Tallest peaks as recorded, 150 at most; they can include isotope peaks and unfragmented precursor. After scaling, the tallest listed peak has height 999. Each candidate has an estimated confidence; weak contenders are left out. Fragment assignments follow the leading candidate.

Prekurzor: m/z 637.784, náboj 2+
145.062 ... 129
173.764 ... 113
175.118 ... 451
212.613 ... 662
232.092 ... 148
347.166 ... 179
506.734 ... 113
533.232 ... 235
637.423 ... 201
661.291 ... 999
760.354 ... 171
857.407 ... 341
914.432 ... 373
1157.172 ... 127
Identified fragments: 145.062 = b2, 175.118 = y1, 232.092 = b3, 347.166 = y3, 533.232 = y5, 661.291 = y7, 760.354 = y8, 857.407 = y9, 914.432 = y10
Candidate peptides:
1) SGSEGPVGAGEGDR (confidence 0.99)
Mods: none | Theoretical neutral mass: 1273.5535 Da | Backbone bonds with an ion: 9 of 13 | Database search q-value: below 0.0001 | From protein: Zinc finger and BTB domain-containing protein 4 (ZBTB4, Q9P1Z0)

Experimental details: The material is from Homo sapiens. The sample: material: cells; extract: streptavidin pull-down of biotinylated proteins. Digest: trypsin. Measured on Q Exactive HF. These are deconvoluted peaks, so an ion of higher charge, the precursor included, can appear at its 1+ m/z.